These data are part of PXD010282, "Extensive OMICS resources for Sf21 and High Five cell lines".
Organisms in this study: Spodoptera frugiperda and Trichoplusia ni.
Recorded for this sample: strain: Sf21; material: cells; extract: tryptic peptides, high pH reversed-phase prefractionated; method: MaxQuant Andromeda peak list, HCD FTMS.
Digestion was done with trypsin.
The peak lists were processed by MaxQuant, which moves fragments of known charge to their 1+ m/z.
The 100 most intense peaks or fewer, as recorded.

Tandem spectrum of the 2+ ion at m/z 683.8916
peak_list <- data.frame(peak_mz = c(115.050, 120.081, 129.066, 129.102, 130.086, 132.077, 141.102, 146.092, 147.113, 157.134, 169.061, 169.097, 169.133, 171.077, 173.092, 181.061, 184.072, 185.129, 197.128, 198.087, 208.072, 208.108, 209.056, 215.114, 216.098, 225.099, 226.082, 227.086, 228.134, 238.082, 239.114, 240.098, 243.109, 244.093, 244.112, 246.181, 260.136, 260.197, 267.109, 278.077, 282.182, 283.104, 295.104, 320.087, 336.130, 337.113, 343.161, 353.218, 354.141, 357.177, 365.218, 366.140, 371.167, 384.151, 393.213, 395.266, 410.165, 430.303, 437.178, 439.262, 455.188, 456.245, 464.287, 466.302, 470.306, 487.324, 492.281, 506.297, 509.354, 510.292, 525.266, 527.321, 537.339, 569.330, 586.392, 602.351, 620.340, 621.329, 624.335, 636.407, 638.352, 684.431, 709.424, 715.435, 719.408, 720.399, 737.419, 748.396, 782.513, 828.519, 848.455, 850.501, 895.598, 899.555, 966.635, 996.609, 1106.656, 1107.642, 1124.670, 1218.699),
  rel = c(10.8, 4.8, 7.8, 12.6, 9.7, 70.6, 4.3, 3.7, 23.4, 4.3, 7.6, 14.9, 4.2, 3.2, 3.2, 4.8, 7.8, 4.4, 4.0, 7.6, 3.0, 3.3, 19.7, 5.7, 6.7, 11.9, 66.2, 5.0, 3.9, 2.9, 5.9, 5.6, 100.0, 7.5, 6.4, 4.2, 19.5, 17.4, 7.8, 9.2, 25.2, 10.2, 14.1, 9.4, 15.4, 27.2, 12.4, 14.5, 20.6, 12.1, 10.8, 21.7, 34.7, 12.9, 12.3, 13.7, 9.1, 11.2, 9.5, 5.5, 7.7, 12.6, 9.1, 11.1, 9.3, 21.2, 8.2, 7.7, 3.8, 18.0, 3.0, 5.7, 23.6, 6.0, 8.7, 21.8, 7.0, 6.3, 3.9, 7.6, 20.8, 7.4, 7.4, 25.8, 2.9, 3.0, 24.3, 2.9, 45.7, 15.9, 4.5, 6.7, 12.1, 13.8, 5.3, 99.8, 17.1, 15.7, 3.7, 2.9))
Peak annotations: y1 +K at 147.113; y2 +L at 260.197; y4 +QV at 487.324; y5 +D at 602.351; y6 +L at 715.435; y7 +L at 828.519; y8 +A at 899.555; y9 +P at 996.609; y10 +Q at 1124.670; b2 +NQ at 243.109; b3 +Q at 371.167; y1-H2O at 129.102; y1-NH3 at 130.086; y10-H2O at 1106.656; y10-NH3 at 1107.642; b2-H2O at 225.099; b2-NH3 at 226.082; b3-NH3 at 354.141; b7-NH3 at 748.396; a2 at 215.114; int. PAL at 282.182; int. DQV at 343.161; int. LDQ at 357.177; int. PALL at 395.266; int. LDQV at 456.245; int. PALLD at 510.292; int. PALLDQ at 638.352; b2-NH3 M+1 at 227.086; b2 M+1 at 244.112
Best match: NQQPALLDQVLK
Reliability: 90%
Not ruled out: none close
Modified residues: none; Formula: C60H103N17O19; Calculated monoisotopic mass: 1365.7616 Da; Precursor mass error: +5.1 ppm; Explained intensity: 49%; Bond coverage: 9 of 11; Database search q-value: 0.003; Species: Spodoptera frugiperda; Neutral mass: 1365.769 Da; Residues whose order the peaks leave open: N1-Q2, Q9-V10